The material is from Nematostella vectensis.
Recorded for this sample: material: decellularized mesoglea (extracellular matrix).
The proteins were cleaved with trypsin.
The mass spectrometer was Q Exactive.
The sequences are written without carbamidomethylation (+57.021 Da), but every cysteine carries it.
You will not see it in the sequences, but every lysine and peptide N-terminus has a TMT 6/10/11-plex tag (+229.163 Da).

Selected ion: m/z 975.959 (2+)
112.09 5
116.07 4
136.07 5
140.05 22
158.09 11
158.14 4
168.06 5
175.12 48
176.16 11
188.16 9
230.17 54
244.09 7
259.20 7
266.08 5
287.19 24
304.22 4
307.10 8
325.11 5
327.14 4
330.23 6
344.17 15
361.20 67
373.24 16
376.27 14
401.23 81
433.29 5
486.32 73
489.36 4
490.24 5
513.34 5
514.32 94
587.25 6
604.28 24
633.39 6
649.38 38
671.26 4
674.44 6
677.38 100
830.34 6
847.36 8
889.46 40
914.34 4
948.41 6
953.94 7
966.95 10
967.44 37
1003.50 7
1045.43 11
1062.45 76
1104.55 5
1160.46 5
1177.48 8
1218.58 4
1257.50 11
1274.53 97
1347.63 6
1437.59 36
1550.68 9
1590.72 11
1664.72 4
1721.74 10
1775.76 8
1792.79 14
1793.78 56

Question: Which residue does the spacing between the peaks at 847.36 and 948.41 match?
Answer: Here the gap is 101.05, a match for threonine (T) with its residue mass of 101.05.

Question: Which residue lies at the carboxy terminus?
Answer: Arginine, i.e. R.

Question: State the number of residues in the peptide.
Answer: It contains 14 residues.

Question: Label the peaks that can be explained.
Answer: 175.12 = y1 +R, 361.20 = y2 +W, 490.24 = y3 +E, 604.28 = y4 +N, 847.36 = y6 +NE, 948.41 = y7 +T, 1062.45 = y8 +N, 1177.48 = y9 +D, 1274.53 = y10 +P, 1437.59 = y11 +Y, 1550.68 = y12 +I, 1664.72 = y13 +N, 287.19 = b1 +G, 401.23 = b2 +N, 514.32 = b3 +I, 677.38 = b4 +Y, 889.46 = b6 +PD, 1003.50 = b7 +N, 1104.55 = b8 +T, 1218.58 = b9 +N, 1347.63 = b10 +E, 1590.72 = b12 +NE, 158.09 = y1-NH3, 344.17 = y2-NH3, 587.25 = y4-NH3, 830.34 = y6-NH3, 1045.43 = y8-NH3, 1160.46 = y9-NH3, 1257.50 = y10-NH3, 259.20 = a1, 373.24 = a2, 486.32 = a3, 649.38 = a4, 966.95 = precursor-H2O(2+), 967.44 = precursor-NH3(2+), 244.09 = internal NE, 671.26 = internal PDNTNE, 112.09 = imm R-NH3, 136.07 = imm Y, 230.17 = cleaved tag

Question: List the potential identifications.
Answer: GNIYPDNTNENEWR [very strong, 99%]

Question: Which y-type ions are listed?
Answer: y1, y2, y3, y4, y6, y7, y8, y9, y10, y11, y12 and y13.

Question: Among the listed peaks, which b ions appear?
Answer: b1, b2, b3, b4, b6, b7, b8, b9, b10 and b12.